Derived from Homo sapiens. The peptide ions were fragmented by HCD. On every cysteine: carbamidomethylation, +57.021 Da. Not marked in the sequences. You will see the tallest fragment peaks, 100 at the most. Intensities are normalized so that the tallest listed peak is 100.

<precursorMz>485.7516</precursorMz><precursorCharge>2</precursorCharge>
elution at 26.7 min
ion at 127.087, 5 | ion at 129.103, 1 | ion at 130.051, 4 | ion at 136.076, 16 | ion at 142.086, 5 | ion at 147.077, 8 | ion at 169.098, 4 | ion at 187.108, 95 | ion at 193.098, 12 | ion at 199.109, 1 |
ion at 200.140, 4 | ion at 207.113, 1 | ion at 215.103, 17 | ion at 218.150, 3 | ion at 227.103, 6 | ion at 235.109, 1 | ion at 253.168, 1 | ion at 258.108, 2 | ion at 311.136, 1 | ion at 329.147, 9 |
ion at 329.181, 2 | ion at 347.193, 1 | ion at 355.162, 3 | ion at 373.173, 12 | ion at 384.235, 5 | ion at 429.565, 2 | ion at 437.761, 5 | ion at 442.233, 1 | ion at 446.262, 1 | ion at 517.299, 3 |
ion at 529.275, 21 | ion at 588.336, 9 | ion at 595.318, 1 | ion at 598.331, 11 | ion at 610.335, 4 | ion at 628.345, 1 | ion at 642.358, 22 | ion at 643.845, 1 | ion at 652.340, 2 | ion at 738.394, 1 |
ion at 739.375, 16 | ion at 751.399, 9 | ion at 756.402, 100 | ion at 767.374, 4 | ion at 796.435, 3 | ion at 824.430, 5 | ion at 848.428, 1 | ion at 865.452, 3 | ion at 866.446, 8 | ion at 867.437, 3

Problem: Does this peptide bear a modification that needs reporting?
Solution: No, none.

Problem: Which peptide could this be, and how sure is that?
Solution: DVNLRPEQ - 0.99

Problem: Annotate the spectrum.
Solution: 130.051 -> y1-NH3, 147.077 -> y1, 187.108 -> a2, 199.109 -> int. PE-CO, 215.103 -> b2, 227.103 -> int. PE, 258.108 -> y2-H2O, 311.136 -> b3-H2O, 329.147 -> b3, 355.162 -> y3-H2O, 373.173 -> y3, 384.235 -> int. NLR, 442.233 -> b4, 529.275 -> y4, 598.331 -> b5, 642.358 -> y5, 738.394 -> y6-H2O, 739.375 -> y6-NH3, 756.402 -> y6, 796.435 -> a7, 824.430 -> b7

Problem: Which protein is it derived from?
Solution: 3-ketoacyl-CoA thiolase, peroxisomal (ACAA1, P09110), residues 75 to 82.

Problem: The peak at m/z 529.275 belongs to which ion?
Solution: At m/z 529.275: y4, corresponding to the last 4 residues (RPEQ), charge 1+.

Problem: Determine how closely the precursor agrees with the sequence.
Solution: +0.7 ppm, based on a calculated m/z of 485.7513.